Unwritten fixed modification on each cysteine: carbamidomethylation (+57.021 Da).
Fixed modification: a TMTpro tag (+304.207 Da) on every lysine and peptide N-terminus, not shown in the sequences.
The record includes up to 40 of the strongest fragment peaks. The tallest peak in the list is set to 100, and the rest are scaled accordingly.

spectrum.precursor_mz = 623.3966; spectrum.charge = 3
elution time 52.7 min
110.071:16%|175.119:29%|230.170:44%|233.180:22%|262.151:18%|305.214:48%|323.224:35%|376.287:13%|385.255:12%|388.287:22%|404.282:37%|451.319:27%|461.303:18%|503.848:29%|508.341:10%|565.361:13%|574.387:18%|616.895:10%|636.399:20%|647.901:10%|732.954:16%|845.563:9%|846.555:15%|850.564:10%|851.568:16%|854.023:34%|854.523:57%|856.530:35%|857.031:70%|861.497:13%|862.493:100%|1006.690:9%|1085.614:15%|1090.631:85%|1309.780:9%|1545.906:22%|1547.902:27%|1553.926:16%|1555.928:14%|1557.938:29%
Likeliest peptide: VGLKPEANK
Certainty: 99%
Modified residues: only the fixed ones | Calculated mass: 1867.1713 Da | Explained intensity: 35% | Bonds covered: 7 of 8 | Organism: Homo sapiens | Observed mass: 1867.168 Da | Order not shown by the fragments: P5-E6
Explained peaks: 451.32: y1+, 565.36: y2+, 636.40: y3+, 862.49: y5+, 647.90: y6++, 732.95: y8++, 404.28: b1+, 461.30: b2+, 574.39: b3+, 1006.69: b4+, 503.85: b4++, 616.90: b6++, 376.29: a1+, 305.21: cleaved tag

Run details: The sample is from Homo sapiens. Cleaved with trypsin. Fragment spectra were generated by HCD and measured on Orbitrap Exploris 480.